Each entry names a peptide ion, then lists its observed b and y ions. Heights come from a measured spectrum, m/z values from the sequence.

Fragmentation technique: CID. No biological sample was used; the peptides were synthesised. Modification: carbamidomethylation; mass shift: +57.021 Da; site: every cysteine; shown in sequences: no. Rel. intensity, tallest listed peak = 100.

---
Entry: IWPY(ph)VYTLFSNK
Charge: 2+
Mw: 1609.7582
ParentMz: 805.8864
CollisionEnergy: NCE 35
mz: [656.305,1311.602,749.344,300.171,495.256,709.388,608.340,739.321,872.451,1116.517,640.253,902.385,971.520,1003.432,1214.549,1263.585]
I: [100.0,28.0,7.0,4.0,3.0,3.0,2.0,2.0,2.0,2.0,1.0,1.0,1.0,1.0,1.0,1.0]
ann: ["y10²⁺","y10","y11²⁺","b2","y4","y6","y5","b5","y7","b8","b4","b6","y8","b7","y9","b9"]

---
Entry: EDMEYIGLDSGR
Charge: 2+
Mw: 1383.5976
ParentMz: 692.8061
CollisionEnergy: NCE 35
mz: [604.305,717.389,781.307,434.199,880.452,668.223,951.413,547.283,1009.495,319.172,505.160,838.329,570.771,1066.440,1140.535,232.140,245.077,376.117,1153.472]
I: [100.0,39.0,33.0,30.0,26.0,15.0,13.0,10.0,8.0,7.0,7.0,7.0,5.0,5.0,3.0,2.0,2.0,2.0,2.0]
ann: ["y6","y7","b6","y4","y8","b5","b8","y5","y9","y3","b4","b7","y10²⁺","b9","y10","y2","b2","b3","b10"]

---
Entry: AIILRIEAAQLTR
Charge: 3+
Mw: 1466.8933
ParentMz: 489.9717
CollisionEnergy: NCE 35
mz: [642.393,585.851,185.128,476.303,389.251,517.309,529.309,540.332,596.874,659.383,405.266,440.784,276.167,298.213,588.346]
I: [100.0,9.0,7.0,5.0,4.0,4.0,4.0,4.0,4.0,4.0,3.0,3.0,2.0,2.0,2.0]
ann: ["y11²⁺","y10²⁺","b2","b9²⁺","y3","y4","y9²⁺","b10²⁺","b11²⁺","y6","b7²⁺","b8²⁺","y2","b3","y5"]